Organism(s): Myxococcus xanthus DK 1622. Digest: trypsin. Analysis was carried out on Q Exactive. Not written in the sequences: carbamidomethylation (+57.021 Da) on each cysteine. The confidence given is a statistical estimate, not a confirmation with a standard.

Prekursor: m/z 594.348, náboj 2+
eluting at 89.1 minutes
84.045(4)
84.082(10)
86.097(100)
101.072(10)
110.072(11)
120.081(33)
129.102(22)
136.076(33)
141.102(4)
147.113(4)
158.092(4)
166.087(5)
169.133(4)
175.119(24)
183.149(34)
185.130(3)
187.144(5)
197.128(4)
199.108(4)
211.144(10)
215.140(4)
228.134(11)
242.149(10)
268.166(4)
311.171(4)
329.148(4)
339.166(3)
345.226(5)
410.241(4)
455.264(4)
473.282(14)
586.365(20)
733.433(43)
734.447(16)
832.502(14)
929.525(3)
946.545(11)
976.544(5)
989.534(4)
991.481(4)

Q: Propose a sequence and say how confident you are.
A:
* GALNVFLQGLR (0.99)

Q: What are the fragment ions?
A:
84.045  immonium Q-NH3
86.097  immonium L/I
101.072  a2
120.081  immonium F
158.092  y1-NH3
175.119  y1
185.130  int. AL
228.134  int. LN
242.149  b3
339.166  b4-NH3
345.226  y3
455.264  b5
473.282  y4
586.365  y5
733.433  y6
832.502  y7
929.525  y8-NH3
946.545  y8

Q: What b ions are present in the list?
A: b3 and b5.